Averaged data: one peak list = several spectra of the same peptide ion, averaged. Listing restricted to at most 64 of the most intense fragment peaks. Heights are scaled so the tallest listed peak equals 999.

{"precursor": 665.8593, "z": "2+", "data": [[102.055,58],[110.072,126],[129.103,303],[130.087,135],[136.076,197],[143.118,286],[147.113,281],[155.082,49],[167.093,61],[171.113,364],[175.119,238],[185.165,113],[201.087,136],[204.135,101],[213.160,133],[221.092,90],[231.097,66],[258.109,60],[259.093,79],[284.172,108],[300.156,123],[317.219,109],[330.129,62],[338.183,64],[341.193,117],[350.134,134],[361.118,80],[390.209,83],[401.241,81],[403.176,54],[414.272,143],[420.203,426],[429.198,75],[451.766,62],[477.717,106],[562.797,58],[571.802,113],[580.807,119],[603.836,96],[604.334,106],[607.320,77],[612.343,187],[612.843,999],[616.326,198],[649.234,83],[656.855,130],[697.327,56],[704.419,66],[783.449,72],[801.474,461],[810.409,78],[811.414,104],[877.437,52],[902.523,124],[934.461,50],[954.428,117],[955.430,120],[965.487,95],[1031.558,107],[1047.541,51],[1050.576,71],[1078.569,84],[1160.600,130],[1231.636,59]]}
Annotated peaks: 102.055: imm E, 110.072: imm H, 129.103: y1-H2O, 130.087: y1-NH3, 143.118: a2, 147.113: y1, 171.113: b2, 284.172: y2, 300.156: b3, 330.129: int AEE, 401.241: y6²⁺, 429.198: b4, 451.766: y7²⁺, 571.802: y9-H2O²⁺, 580.807: y9²⁺, 607.320: y10-H2O²⁺, 616.326: y10²⁺, 656.855: prec-H2O²⁺, 704.419: y5, 801.474: y6, 902.523: y7, 934.461: b8, 1031.558: y8, 1047.541: b9, 1160.600: y9, 1231.636: y10
Interpretation: VAEETPH[Carbamidomethyl]LIHK
Certainty: 0.80
Competing matches: VAEETPHLIH[Carbamidomethyl]K (confidence 0.15)
Localization is not certain.
From protein: Succinate--CoA ligase [ADP-forming] subunit beta (sucC, P0A836)
Residues: 136-146
Taxon: Escherichia coli

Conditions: Sampled organism(s): Escherichia coli. Precursor fragmentation: HCD.